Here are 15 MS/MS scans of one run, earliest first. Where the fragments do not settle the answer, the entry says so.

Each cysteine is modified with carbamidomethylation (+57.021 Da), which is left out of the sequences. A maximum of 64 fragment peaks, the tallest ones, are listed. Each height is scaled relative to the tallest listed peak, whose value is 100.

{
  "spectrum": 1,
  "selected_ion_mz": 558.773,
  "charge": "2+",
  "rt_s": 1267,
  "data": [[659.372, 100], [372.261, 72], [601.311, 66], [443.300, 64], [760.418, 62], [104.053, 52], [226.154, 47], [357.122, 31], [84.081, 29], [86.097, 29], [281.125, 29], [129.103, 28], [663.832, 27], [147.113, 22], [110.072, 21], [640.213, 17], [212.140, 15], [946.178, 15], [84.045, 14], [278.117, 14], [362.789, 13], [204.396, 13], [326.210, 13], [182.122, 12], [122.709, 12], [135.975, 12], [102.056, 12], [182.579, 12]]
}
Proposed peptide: [-17.0265]-QNMTTDAPKK
Confidence in the match: very high, 99%
PTMs: cyclisation to pyroglutamate on the N-terminus; Formula: C46H77N13O17S
Matched peaks: 84.045 a(1), 84.081 imm K-NH3, 104.053 imm M, 129.103 y(1)-H2O, 147.113 y(1), 226.154 internal PK, 357.122 b(3), 372.261 y(3), 443.300 y(4), 659.372 y(6), 760.418 y(7)

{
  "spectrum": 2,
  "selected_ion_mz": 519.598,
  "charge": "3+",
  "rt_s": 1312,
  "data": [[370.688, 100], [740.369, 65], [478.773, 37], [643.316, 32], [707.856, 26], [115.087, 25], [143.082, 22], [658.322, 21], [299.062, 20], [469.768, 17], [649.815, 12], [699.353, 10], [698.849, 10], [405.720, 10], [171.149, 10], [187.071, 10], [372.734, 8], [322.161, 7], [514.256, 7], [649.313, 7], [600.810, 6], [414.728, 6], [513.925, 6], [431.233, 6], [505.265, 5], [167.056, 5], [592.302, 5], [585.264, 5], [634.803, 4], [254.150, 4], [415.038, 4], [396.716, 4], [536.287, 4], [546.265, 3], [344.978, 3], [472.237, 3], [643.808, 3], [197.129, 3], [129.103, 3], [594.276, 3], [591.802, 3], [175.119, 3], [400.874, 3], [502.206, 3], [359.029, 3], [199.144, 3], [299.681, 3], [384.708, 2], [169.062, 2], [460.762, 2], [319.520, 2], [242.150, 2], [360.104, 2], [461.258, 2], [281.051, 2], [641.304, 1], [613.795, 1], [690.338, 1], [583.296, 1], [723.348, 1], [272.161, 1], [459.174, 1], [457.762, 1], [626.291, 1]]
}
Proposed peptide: [+43.0058]-VVDEDPDERRRK
Confidence in the match: very high, 99%
PTMs: carbamylation on the N-terminus; Formula: C62H105N23O24
Matched peaks: 115.087 a(1), 129.103 y(1)-H2O, 143.082 b(1), 242.150 b(2), 360.104 internal DED, 372.734 y(5)++, 400.874 y(9)+++, 459.174 internal VDED, 469.768 y(7)-H2O++, 472.237 y(11)+++, 478.773 y(7)++, 513.925 precursor-NH3+++, 514.256 precursor-NH3+++ iso1, 536.287 y(8)++, 591.802 y(9)-H2O++, 600.810 y(9)++, 649.313 y(10)-H2O++, 649.815 y(10)-NH3++, 658.322 y(10)++, 698.849 y(11)-H2O++, 699.353 y(11)-H2O++ iso1, 707.856 y(11)++

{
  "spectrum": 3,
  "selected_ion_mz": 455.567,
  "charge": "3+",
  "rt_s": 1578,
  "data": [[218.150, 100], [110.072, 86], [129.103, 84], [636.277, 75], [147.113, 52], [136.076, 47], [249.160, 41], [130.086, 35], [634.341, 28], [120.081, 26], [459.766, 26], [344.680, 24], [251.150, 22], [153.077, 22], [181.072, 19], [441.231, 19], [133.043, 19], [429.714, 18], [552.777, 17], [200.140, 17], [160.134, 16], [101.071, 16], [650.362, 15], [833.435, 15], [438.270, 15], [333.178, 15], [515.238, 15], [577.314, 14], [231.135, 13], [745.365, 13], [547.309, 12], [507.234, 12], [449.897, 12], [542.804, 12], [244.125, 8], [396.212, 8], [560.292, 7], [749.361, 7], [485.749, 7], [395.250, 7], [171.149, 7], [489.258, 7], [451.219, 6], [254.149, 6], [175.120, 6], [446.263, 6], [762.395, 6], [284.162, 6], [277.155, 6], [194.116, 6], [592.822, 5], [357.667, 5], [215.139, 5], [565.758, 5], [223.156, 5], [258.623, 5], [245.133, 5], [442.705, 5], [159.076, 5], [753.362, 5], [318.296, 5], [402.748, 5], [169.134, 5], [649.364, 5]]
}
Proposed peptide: [+43.0058]-HLTHAQSTLDAK
Confidence in the match: very high, 99%
PTMs: carbamylation on the N-terminus; Formula: C57H93N19O20
Matched peaks: 101.071 imm Q, 110.072 imm H, 129.103 y(1)-H2O, 130.086 y(1)-NH3, 147.113 y(1), 153.077 a(1), 181.072 b(1), 200.140 y(2)-H2O, 218.150 y(2), 333.178 y(3), 357.667 b(6)-NH3++, 446.263 y(4), 449.897 precursor-NH3+++, 451.219 b(8)-H2O++, 485.749 y(9)++, 547.309 y(5), 565.758 b(10)-NH3++, 592.822 y(11)++, 634.341 y(6), 745.365 y(7)-NH3, 762.395 y(7), 833.435 y(8)

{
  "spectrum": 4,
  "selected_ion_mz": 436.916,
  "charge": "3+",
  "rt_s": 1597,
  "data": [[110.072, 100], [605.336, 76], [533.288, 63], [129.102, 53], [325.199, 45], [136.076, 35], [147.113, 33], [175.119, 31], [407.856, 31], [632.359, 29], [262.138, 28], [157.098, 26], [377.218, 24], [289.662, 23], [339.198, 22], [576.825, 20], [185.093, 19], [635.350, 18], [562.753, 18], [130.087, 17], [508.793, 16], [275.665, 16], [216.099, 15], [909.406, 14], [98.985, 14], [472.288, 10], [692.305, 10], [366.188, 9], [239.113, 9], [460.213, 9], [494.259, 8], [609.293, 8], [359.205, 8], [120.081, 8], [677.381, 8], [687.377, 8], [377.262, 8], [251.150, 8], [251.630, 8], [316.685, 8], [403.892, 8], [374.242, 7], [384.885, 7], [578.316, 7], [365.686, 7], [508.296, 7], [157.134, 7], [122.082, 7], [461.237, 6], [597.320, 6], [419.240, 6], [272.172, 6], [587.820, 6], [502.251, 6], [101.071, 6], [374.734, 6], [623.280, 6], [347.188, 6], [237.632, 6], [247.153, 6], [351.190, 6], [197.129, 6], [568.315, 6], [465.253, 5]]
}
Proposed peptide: VGHRQVVNMIR
Confidence in the match: very high, 99%
PTMs: none; Formula: C55H97N21O14S
Matched peaks: 101.071 imm Q, 110.072 imm H, 129.102 a(2), 157.098 b(2), 175.119 y(1), 289.662 b(5)++, 316.685 y(5)++, 339.198 b(6)++, 351.190 internal GHR, 384.885 y(9)+++, 403.892 y(10)+++, 419.240 y(3), 508.296 y(8)++, 533.288 y(4), 568.315 y(9)-NH3++, 576.825 y(9)++, 578.316 b(5), 605.336 y(10)++, 632.359 y(5), 677.381 b(6)

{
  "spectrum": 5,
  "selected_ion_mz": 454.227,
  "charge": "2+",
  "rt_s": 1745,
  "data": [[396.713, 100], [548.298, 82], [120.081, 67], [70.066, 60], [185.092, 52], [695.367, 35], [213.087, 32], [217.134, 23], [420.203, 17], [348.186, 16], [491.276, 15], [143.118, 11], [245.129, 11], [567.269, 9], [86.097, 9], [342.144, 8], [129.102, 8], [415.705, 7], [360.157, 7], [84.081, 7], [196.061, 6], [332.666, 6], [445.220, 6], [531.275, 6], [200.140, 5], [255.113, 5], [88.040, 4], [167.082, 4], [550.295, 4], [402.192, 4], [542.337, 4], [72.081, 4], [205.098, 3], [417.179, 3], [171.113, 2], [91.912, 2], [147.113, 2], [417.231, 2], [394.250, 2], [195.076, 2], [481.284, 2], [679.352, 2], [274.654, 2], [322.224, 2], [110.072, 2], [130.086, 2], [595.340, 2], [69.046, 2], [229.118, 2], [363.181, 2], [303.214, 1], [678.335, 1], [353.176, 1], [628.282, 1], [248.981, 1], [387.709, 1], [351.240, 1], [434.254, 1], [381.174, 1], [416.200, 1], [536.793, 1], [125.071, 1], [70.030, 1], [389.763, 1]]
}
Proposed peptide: DPFGGMRK
Confidence in the match: very high, 99%
PTMs: none; Formula: C39H62N12O11S
Matched peaks: 70.066 imm P, 84.081 imm K-NH3, 88.040 a(1), 120.081 imm F, 129.102 y(1)-H2O, 130.086 y(1)-NH3, 147.113 y(1), 185.092 a(2), 195.076 b(2)-H2O, 205.098 internal FG, 213.087 b(2), 217.134 internal PF-CO, 245.129 internal PF, 274.654 y(5)++, 303.214 y(2), 342.144 b(3)-H2O, 348.186 y(6)++, 360.157 b(3), 381.174 b(7)++, 396.713 y(7)++, 402.192 internal GGMR, 417.179 b(4), 417.231 y(3)-NH3, 434.254 y(3), 445.220 precursor-H2O++, 491.276 y(4), 531.275 y(5)-NH3, 548.298 y(5), 678.335 y(6)-NH3, 695.367 y(6)

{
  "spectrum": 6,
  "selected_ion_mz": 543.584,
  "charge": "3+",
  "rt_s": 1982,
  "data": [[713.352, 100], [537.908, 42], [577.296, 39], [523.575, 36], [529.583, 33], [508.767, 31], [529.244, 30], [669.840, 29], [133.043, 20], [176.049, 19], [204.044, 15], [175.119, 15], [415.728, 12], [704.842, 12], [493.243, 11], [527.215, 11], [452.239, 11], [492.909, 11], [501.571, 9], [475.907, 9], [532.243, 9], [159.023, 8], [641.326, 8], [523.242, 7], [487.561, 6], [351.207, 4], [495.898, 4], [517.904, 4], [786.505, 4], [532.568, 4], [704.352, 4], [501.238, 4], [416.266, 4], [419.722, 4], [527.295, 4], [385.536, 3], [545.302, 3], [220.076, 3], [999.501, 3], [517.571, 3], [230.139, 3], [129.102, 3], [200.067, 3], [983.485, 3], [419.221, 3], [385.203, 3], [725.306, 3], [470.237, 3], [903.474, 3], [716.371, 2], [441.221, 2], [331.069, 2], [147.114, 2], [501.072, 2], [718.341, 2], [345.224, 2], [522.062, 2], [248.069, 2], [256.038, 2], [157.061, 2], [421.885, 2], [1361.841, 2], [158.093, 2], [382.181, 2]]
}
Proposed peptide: [+43.0058]-CSGQHWEREAAVR
Confidence in the match: very high, 99%
PTMs: carbamylation on the N-terminus; Formula: C66H101N25O22S
Matched peaks: 133.043 imm C(cam), 158.093 y(1)-NH3, 175.119 y(1), 176.049 a(1), 204.044 b(1), 345.224 y(3), 351.207 y(6)++, 415.728 y(7)++, 416.266 y(4), 475.907 y(12)+++, 508.767 y(8)++, 527.295 y(5)-H2O, 537.908 precursor-NH3+++, 545.302 y(5), 577.296 y(9)++, 641.326 y(10)++, 669.840 y(11)++, 704.352 y(12)-H2O++, 704.842 y(12)-NH3++, 713.352 y(12)++, 999.501 y(8)-NH3

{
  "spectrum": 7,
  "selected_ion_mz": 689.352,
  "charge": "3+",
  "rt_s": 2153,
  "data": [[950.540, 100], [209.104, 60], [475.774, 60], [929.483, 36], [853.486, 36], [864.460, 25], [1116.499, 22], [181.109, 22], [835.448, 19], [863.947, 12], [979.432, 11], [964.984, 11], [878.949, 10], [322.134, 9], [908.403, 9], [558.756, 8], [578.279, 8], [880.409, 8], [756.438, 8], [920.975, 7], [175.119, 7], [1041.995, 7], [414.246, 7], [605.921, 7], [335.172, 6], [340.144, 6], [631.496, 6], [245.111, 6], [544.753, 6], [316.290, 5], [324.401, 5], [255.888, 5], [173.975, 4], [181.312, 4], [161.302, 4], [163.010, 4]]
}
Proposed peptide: HAMGPGTVNGGHPPSALAPAAR
Confidence in the match: high, 90%
PTMs: none; Formula: C88H140N30O26S
Matched peaks: 175.119 y(1), 181.109 a(2), 209.104 b(2), 322.134 b(3)-H2O, 340.144 b(3), 414.246 y(4), 475.774 y(10)++, 558.756 b(12)++, 756.438 y(8), 835.448 y(18)++, 853.486 y(9), 863.947 y(19)++, 920.975 y(20)-NH3++, 929.483 y(20)++, 950.540 y(10), 964.984 y(21)++, 979.432 b(11), 1116.499 b(12)

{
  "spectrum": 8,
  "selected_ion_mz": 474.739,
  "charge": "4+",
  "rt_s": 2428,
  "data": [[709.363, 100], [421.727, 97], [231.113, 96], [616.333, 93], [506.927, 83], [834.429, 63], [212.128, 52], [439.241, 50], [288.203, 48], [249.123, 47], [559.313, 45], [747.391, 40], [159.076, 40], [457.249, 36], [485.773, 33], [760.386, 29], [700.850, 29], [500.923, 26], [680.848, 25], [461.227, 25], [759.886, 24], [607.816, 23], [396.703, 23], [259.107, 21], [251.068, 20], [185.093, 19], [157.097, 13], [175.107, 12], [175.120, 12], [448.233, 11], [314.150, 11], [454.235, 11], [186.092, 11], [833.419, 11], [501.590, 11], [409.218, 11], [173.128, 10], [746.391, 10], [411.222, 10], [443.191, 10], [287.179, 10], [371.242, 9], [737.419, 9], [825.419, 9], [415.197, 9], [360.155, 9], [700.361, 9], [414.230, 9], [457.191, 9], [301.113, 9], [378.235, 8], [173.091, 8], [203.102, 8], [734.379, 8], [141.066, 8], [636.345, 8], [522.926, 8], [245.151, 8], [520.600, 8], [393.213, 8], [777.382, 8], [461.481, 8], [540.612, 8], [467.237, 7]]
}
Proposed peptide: EFTTGENFKGPDRELR
Confidence in the match: very high, 99%
PTMs: none; Formula: C82H126N24O28
Matched peaks: 141.066 internal TG-H2O, 159.076 internal TG, 175.107 internal TT-CO, 175.120 y(1), 185.093 internal TT-H2O, 203.102 internal TT, 249.123 a(2), 259.107 b(2)-H2O, 287.179 y(4)++, 288.203 y(2), 301.113 internal GEN, 360.155 b(3)-H2O, 393.213 y(6)++, 411.222 y(10)+++, 421.727 y(7)++, 454.235 y(11)+++, 485.773 y(8)++, 506.927 y(13)+++, 540.612 y(14)+++, 559.313 y(9)++, 607.816 y(10)-NH3++, 616.333 y(10)++, 680.848 y(11)++, 700.361 y(12)-H2O++, 700.850 y(12)-NH3++, 709.363 y(12)++, 759.886 y(13)++, 760.386 y(13)++ iso1, 825.419 y(7)-NH3

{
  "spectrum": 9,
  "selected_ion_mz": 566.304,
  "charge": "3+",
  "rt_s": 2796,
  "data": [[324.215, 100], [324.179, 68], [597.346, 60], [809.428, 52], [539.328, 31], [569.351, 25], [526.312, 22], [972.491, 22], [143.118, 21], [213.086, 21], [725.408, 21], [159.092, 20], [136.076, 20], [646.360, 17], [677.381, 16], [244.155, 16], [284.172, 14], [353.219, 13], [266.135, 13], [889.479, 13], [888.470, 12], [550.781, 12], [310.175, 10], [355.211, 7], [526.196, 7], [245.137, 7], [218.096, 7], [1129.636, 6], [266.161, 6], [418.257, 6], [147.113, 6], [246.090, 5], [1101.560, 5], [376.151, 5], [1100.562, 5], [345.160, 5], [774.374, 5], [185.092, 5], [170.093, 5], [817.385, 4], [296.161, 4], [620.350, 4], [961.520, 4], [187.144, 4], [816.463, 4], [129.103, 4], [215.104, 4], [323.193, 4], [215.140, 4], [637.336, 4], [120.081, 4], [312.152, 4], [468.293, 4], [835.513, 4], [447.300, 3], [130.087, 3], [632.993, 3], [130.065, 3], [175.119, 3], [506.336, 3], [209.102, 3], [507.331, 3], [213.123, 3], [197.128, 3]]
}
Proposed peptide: LRAGGAAPDYWALAHK
Confidence in the match: very high, 99%
PTMs: none; Formula: C78H117N23O20
Matched peaks: 129.103 y(1)-H2O, 130.087 y(1)-NH3, 136.076 imm Y, 147.113 y(1), 159.092 imm W, 185.092 internal PD-CO, 209.102 internal AH, 213.086 internal PD, 266.161 y(2)-H2O, 284.172 y(2), 355.211 y(3), 376.151 internal PDY, 468.293 y(4), 526.312 b(6), 539.328 y(5), 550.781 y(9)++, 569.351 a(7), 597.346 b(7), 677.381 b(8)-NH3, 725.408 y(6), 809.428 b(9), 888.470 y(7), 889.479 y(7) iso1, 972.491 b(10), 1100.562 y(9), 1101.560 y(9) iso1

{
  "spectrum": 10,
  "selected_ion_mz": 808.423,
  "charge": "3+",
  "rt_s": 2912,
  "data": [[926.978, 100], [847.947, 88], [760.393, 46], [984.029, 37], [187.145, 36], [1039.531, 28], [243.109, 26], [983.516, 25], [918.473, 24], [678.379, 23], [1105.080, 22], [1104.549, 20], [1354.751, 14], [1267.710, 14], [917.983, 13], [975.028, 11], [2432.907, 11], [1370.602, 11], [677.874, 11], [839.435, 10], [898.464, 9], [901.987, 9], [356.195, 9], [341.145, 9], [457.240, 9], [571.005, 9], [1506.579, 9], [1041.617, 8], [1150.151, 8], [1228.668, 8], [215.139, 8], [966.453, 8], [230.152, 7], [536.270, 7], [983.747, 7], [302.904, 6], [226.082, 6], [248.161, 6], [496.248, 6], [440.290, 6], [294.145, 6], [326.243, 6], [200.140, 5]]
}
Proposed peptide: TLN[+0.9840]QLGTPQDSPELRQQLQQK
Confidence in the match: low, 55%
Competing matches: TLNQ[+0.9840]LGTPQDSPELRQQLQQK (very low, 30%); TLNQLGTPQDSPELRQQLQQK picked at isotope +1 (very low, 5%)
Matched peaks (best match): 187.145 a(2), 215.139 b(2), 341.145 internal PQD, 677.874 y(11)++, 839.435 y(14)-NH3++, 847.947 y(14)++, 898.464 y(15)++, 917.983 y(16)-H2O++, 918.473 y(16)-NH3++, 926.978 y(16)++, 983.516 y(17)++, 1041.617 y(8), 1105.080 y(19)++, 1267.710 y(10), 1354.751 y(11)

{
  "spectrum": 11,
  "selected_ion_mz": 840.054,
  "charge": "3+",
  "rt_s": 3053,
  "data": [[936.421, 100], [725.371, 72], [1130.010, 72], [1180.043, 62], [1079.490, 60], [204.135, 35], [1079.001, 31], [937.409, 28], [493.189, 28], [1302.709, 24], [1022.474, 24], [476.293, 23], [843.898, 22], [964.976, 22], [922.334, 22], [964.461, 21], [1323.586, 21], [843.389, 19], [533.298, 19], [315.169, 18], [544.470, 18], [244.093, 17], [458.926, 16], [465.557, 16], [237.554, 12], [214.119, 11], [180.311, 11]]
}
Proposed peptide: SATTDNEISRTEYLCENSLEGK picked at isotope +1
Confidence in the match: high, 85%
PTMs: only the fixed ones; Formula: C102H165N29O43S
Matched peaks: 204.135 y(2), 315.169 y(3)-H2O, 533.298 y(5), 843.389 y(14)++, 843.898 y(14)++ iso1, 936.421 y(8), 964.461 y(16)++, 1079.001 y(18)++, 1180.043 y(20)++, 1323.586 y(11)-H2O

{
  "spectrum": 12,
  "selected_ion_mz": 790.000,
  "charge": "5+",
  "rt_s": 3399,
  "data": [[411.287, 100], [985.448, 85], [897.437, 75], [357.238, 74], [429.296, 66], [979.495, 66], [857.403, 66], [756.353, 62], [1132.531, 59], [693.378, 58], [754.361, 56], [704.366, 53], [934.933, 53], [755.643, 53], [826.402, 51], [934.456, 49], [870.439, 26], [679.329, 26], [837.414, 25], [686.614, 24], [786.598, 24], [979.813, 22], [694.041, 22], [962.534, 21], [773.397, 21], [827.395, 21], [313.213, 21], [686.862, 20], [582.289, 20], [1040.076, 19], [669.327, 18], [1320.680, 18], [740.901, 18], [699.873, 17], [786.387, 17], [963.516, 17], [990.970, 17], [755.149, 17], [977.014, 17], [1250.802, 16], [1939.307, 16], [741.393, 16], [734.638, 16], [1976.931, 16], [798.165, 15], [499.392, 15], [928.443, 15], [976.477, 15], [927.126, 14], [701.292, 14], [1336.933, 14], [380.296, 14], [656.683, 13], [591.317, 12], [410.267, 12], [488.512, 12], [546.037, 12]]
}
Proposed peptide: RGFGFGGFAISAGKKEEPKLPQQSHSAFGATSSSSGFGK picked at isotope +1
Confidence in the match: moderate, 80%
Matched peaks: 582.289 y(6), 669.327 y(7), 679.329 b(7), 693.378 b(20)+++, 741.393 b(15)++, 756.353 y(8), 786.387 precursor-NH3^5, 826.402 b(8), 857.403 y(9), 870.439 b(17)++, 897.437 b(9), 928.443 y(10), 985.448 y(11), 990.970 y(20)++, 1132.531 y(12)

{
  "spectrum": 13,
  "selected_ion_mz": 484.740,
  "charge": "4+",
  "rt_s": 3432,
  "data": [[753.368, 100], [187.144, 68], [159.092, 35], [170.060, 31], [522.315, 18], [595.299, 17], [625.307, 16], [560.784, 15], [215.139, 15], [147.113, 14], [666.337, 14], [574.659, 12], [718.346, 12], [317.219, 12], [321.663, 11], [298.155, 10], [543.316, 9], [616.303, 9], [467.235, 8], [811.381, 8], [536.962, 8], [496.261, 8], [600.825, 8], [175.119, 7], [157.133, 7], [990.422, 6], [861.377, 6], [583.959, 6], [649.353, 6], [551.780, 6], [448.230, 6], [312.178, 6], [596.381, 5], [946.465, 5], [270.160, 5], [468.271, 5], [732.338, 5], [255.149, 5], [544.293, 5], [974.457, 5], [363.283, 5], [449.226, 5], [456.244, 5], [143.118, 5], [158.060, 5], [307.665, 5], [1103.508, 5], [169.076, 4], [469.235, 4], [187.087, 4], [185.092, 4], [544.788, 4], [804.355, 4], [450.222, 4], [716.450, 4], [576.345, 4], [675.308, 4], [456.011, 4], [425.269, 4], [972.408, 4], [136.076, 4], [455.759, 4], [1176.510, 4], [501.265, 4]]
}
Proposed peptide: WKWWEEERYPEGIK
Confidence in the match: very high, 99%
PTMs: none; Formula: C93H126N22O24
Matched peaks: 136.076 imm Y, 147.113 y(1), 159.092 imm W, 298.155 b(2)-NH3, 317.219 y(3), 496.261 y(8)++, 501.265 b(3), 543.316 y(5), 551.780 y(9)-H2O++, 560.784 y(9)++, 583.959 y(13)+++, 616.303 y(10)-H2O++, 625.307 y(10)++, 718.346 y(11)++, 811.381 y(12)++

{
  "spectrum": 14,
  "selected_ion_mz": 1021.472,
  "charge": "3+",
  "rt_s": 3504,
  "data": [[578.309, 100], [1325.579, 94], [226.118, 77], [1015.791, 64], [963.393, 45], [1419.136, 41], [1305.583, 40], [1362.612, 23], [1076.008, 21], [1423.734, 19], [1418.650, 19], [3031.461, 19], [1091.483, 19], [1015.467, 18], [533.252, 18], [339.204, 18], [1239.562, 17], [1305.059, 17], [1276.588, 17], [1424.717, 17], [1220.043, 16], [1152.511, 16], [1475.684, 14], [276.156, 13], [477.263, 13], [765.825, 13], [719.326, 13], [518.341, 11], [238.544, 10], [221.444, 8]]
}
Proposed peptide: PQLNGGGGDDLGANDELISFKDEGEQEEK picked at isotope +1
Confidence in the match: moderate, 80%
Competing matches: PQLN[+0.9840]GGGGDDLGANDELISFKDEGEQEEK (very low, 10%)
Matched peaks (best match): 226.118 b(2), 276.156 y(2), 339.204 b(3), 533.252 y(4), 719.326 y(6), 963.393 y(8), 1015.467 precursor-NH3+++, 1076.008 y(19)++, 1091.483 y(9), 1152.511 b(13), 1239.562 y(23)-NH3++, 1276.588 y(24)++, 1305.059 y(25)++, 1325.579 y(11), 1418.650 y(27)++

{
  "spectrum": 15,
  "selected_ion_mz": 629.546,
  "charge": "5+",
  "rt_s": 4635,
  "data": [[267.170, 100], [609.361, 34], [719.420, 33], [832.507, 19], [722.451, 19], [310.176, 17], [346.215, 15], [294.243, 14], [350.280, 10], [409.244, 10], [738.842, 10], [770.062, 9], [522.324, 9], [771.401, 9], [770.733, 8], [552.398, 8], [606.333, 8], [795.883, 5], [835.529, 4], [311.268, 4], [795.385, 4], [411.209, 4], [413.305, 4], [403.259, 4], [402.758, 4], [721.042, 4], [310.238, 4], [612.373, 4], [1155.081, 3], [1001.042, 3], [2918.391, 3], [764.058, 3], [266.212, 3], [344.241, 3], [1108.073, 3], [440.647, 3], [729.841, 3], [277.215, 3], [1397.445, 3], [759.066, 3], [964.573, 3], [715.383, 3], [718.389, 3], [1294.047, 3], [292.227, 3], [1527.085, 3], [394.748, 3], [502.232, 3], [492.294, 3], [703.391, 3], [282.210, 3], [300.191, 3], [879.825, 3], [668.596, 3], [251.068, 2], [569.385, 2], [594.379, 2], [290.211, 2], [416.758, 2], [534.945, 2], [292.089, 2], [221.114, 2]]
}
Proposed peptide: AGLLHNILPSQSTDLHHSVGTELLSLVYK picked at isotope +1
Confidence in the match: high, 85%
PTMs: none; Formula: C141H228N38O43
Matched peaks: 300.191 internal SLV, 310.176 y(2), 409.244 y(3), 416.758 b(8)++, 492.294 b(5), 522.324 y(4), 606.333 b(6), 609.361 y(5), 715.383 b(14)-H2O++, 719.420 b(7), 722.451 y(6), 770.062 b(22)+++, 832.507 b(8), 835.529 y(7), 964.573 y(8)

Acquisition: Derived from Homo sapiens. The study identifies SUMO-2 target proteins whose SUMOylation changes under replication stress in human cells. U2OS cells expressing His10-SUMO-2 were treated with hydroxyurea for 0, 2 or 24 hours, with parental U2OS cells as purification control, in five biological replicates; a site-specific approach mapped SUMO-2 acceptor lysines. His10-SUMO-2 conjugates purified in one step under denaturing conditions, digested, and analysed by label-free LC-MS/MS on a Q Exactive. Conditions of this sample: strain: U2OS; extract: His10-SUMO-2 conjugate purification (denaturing). The protease used was trypsin. Tandem mass spectra were obtained by HCD.